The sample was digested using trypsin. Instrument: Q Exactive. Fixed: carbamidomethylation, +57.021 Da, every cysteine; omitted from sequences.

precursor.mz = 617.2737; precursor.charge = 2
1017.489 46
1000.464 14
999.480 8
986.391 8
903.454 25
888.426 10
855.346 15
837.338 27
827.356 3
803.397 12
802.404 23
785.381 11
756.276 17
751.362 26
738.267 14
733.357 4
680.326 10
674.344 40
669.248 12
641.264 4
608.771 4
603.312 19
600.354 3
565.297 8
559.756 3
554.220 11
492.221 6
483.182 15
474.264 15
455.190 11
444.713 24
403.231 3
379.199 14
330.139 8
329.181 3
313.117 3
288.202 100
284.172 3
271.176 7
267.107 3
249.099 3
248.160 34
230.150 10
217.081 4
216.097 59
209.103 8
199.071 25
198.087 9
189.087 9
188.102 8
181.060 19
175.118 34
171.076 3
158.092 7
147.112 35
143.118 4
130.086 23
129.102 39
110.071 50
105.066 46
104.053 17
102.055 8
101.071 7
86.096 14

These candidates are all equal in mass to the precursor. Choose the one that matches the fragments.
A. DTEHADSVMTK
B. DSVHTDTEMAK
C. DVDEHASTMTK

Candidate A, DTEHADSVMTK.

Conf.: 0.99
Ion assignments:
102.06	Imm-E
104.05	Imm-M
110.07	Imm-H
129.10	y1-18
130.09	y1-17
147.11	y1
189.09	a2
199.07	b2-18
209.10	internal-HA
217.08	b2
230.15	y2-18
248.16	y2
249.10	internal-EH-18
267.11	internal-EH
379.20	y3
444.71	y8^2
455.19	a4
483.18	b4
554.22	b5
559.76	y10^2
565.30	y5
669.25	b6
680.33	y6
733.36	y7-18
738.27	b7-18
751.36	y7
756.28	b7
827.36	a8
837.34	b8-18
855.35	b8
888.43	y8
986.39	b9